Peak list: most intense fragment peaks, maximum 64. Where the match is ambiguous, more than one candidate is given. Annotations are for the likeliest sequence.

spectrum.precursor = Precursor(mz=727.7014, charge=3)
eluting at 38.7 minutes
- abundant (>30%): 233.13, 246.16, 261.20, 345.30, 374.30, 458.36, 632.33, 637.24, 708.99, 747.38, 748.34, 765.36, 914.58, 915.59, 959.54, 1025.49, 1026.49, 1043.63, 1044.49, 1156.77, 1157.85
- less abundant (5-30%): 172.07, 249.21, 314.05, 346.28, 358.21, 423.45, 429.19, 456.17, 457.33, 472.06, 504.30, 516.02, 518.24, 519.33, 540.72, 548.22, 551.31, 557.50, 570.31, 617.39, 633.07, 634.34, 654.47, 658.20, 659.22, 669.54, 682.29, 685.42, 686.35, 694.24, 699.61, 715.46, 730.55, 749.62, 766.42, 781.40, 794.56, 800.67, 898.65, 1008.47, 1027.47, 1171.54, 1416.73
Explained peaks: 246.16 (y2+ +VK), 345.30 (y3+ +V), 458.36 (y4+ +I), 557.50 (y5+ +V), 685.42 (y6+ +Q), 800.67 (y7+ +D), 914.58 (y8+ +N), 1043.63 (y9+ +E), 1156.77 (y10+ +L), 1416.73 (y12+ +PY), 708.99 (y12++), 694.24 (b6+), 765.36 (b7+ +A), 1025.49 (b9+ +PY), 634.34 (b11++ +LE), 429.19 (b4-NH3+), 747.38 (b7-H2O+), 1008.47 (b9-NH3+), 504.30 (b9-H2O++), 959.54 (b17-H2O++), 172.07 (a2+), 766.42 (b7+ isotope), 915.59 (y8+ isotope), 1044.49 (y9+ isotope), 1157.85 (y10+ isotope)
Putative IDs:
#1 QAMDFTAPYLENDQVIVVK - confident, 99%
Chemical formula: C98H153N23O31S
Calculated monoisotopic mass: 2180.0824 Da
Intensity explained: 51%
Backbone bonds with an ion: 11 of 18
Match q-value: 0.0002
Neutral mass: 2180.082 Da
Order not fixed by the main ion series: Q1-T6, P8-Y9, V18-K19

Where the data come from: Sample conditions: organism: enrichment culture (Acetobacterium wieringae and Comamonas sp.); material: cells; medium: H2/bicarbonate minimal medium; treatment: isoprene; time: 10 days. The protein sample was treated with trypsin for digestion. Precursors were fragmented using HCD; instrument: Orbitrap Fusion Lumos. MS2 resolution: low (0.5 m/z tolerance).